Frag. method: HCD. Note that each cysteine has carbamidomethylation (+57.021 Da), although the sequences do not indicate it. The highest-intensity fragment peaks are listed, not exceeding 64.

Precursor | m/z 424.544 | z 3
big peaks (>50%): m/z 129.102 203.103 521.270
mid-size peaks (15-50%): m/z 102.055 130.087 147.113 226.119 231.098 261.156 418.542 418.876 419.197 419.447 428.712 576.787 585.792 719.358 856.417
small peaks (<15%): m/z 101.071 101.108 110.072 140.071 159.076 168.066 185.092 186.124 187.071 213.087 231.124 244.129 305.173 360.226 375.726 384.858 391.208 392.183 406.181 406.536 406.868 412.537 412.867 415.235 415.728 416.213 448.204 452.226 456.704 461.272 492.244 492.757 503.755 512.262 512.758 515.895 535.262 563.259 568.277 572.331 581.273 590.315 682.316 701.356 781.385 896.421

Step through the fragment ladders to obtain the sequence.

The neutral mass is 1270.610 Da for the 3+ precursor at m/z 424.544.

The y ions, taken from the C-terminus, build up from water plus a proton (19.018):
y1 147.113: +128.095 = K
y2 261.156: +114.043 = N
y3 360.226: +99.070 = V
y4 461.272: +101.046 = T
y5 590.315: +129.043 = E
y6 719.358: +129.043 = E
y7 856.417: +137.059 = H
MH+ exceeds the last y ion by 415.20, corresponding to a gap of unknown composition

Reading from the N-terminal end, the b series starts at a proton (1.007):
b2 231.098: +230.091 = a gap (could be E + T, or M + V, in either order)
b4 416.213: +185.115 = a gap (could be G + K, in either order)
b6 682.316: +266.103 = a gap (could be E + H, in either order)

So far the sequence reads [230.091][185.115]HEETVNK, with masses in place of the unread parts.

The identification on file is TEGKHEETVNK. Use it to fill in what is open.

TE accounts for the 230.091 gap (calc. 230.090).
GK accounts for the 185.115 gap (calc. 185.116).
Total: 1270.615 Da calculated, 1270.610 Da from the precursor.

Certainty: highly likely
Assigned peaks: immonium K = 101.108 | immonium E = 102.055 | immonium H = 110.072 | y1-H2O = 129.102 | y1-NH3 = 130.087 | y1 = 147.113 | int EG-CO = 159.076 | int GK = 186.124 | int EG = 187.071 | a2 = 203.103 | b2-H2O = 213.087 | b2 = 231.098 | y2-NH3 = 244.129 | y2 = 261.156 | y3 = 360.226 | b7 2+ = 406.181 | b4 = 416.213 | precursor-H2O 3+ = 418.542 | precursor-H2O 3+ M+1 = 418.876 | y7 2+ = 428.712 | int EGKH = 452.226 | b8 2+ = 456.704 | y4 = 461.272 | y8 2+ = 492.757 | y9-H2O 2+ = 512.262 | y9-NH3 2+ = 512.758 | y9 2+ = 521.270 | b5-H2O = 535.262 | b10 2+ = 563.259 | y10-H2O 2+ = 576.787 | y10 2+ = 585.792 | y5 = 590.315 | b6 = 682.316 | y6 = 719.358 | y7 = 856.417